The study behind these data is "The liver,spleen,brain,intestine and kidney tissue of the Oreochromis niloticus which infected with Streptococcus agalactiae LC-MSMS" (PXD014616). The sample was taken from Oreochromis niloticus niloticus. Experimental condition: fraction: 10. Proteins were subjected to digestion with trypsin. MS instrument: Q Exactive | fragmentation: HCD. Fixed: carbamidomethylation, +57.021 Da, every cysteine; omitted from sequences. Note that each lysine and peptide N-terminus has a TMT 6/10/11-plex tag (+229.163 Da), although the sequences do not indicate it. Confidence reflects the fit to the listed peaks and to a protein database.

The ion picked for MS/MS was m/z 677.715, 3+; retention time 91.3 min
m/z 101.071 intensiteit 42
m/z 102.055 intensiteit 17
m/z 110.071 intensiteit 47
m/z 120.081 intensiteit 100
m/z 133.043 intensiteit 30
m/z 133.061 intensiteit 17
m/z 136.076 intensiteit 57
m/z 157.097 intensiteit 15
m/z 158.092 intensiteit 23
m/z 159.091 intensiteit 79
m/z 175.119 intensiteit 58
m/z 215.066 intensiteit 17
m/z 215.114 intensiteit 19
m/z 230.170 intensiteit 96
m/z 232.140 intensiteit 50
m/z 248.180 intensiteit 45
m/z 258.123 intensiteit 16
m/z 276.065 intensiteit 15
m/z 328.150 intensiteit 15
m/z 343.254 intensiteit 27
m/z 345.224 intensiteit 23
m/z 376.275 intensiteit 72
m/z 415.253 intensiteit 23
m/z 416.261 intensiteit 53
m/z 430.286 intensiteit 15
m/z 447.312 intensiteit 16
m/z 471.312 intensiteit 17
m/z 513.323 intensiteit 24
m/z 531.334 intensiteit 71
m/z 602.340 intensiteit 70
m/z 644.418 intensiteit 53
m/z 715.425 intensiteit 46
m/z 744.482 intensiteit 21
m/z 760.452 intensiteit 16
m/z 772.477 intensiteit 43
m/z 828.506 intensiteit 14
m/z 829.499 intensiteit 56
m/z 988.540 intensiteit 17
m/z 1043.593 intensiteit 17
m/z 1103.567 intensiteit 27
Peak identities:
* 101.07 = imm Q
* 133.04 = imm C(cam)
* 157.10 = GV internal
* 158.09 = y(1)-NH3+
* 159.09 = imm W
* 175.12 = y(1)+
* 215.11 = y(2)-NH3+
* 230.17 = intact tag
* 232.14 = y(2)+
* 258.12 = WA internal
* 276.07 = DC internal
* 343.25 = b(1)+
* 345.22 = y(3)+
* 416.26 = y(4)+
* 430.29 = b(2)+
* 513.32 = b(3)-H2O+
* 531.33 = b(3)+
* 602.34 = y(5)+
* 644.42 = b(4)+
* 715.43 = y(6)+
* 744.48 = a(5)+
* 772.48 = b(5)+
* 828.51 = y(7)+
* 829.50 = b(6)+
* 988.54 = y(8)+
* 1043.59 = b(8)+
* 1103.57 = y(9)+
Candidates, best first:
- ISTIQGVDCLLWAIGR (99%)
Mods: only the fixed ones | Elemental formula: C88[13C]4H152N23[15N]O25S | Calculated mass: 2030.1186 Da | Matched intensity: 69% | Cleavages seen: 15 of 15 | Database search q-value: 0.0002 | Protein match: glutathione-disulfide reductase (GSR, A0A669EB03) | Species: Oreochromis niloticus | Precursor neutral mass: 2030.123 Da | Stretches of unproven order: none